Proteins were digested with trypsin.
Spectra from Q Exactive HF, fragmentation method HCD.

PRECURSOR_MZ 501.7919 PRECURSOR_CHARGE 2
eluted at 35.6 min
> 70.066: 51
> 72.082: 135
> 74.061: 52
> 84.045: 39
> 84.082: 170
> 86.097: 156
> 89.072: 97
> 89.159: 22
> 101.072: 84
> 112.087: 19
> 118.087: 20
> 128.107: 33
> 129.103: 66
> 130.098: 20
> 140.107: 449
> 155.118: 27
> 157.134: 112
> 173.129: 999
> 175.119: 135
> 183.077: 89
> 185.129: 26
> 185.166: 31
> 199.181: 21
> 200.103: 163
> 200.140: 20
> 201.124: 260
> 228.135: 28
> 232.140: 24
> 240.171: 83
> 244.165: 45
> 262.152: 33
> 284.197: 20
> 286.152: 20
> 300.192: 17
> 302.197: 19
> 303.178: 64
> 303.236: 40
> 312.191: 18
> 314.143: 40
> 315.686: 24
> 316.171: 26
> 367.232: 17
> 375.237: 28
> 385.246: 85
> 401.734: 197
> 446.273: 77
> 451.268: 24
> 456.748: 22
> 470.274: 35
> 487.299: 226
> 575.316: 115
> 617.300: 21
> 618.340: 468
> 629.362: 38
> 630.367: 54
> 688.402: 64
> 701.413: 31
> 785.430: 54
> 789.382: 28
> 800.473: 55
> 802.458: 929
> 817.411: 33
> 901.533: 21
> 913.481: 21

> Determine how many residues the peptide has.
Residue count: 7.

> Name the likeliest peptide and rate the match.
TVK(prop)MK(prop)QR (prob. 90%)

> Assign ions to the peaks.
173.129: a2 | 802.458: y5 | 618.340: y4 | 201.124: b2 | 487.299: y3 | 401.734: y5^2 | 72.082: imm. V | 175.119: y1 | 385.246: b3 | 101.072: imm. Q | 303.178: y2 | 785.430: y5-NH3 | 74.061: a1 | 84.045: imm. Q-NH3 | 470.274: y3-NH3 | 316.171: internal K(prop)M | 451.268: y6^2 | 901.533: y6 | 286.152: y2-NH3 | 284.197: internal VK(prop) | 112.087: imm. R-NH3 | 367.232: b3-H2O

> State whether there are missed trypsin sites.
No missed sites.